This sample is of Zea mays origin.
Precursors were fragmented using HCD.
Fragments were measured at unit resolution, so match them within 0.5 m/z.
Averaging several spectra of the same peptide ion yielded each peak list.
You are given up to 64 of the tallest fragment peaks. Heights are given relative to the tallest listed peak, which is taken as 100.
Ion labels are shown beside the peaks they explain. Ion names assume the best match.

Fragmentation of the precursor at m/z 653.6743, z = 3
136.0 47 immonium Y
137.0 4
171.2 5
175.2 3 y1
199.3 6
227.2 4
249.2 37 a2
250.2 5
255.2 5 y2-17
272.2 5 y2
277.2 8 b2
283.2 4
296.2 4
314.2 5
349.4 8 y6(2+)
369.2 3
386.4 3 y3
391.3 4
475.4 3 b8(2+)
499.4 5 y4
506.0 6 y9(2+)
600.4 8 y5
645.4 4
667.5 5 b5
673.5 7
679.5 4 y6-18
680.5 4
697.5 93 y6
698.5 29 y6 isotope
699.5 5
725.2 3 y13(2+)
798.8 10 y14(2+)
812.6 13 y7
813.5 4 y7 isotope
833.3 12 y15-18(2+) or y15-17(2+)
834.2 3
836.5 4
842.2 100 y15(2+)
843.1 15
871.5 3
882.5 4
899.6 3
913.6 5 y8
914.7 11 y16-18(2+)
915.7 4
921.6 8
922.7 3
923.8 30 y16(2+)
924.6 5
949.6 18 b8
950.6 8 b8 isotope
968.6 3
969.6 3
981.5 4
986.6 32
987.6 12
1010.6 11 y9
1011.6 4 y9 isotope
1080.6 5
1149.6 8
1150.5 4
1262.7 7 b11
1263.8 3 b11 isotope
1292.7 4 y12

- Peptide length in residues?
  Length: 17 residues.

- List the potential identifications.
  * LYSFRPGQPTDPTLNPR, probability 0.99

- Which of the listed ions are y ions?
  y1, y2, y3, y4, y5, y6, y7, y8, y9, y12, y13, y14, y15 and y16.

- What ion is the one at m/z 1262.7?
  For m/z 1262.7, the assignment is b11: the first 11 residues (LYSFRPGQPTD), charge 1+.

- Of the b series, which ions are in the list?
  b2, b5, b8 and b11.

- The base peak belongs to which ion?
  m/z 842.2 is labelled y15(2+), which refers to the last 15 residues (SFRPGQPTDPTLNPR), charge 2+.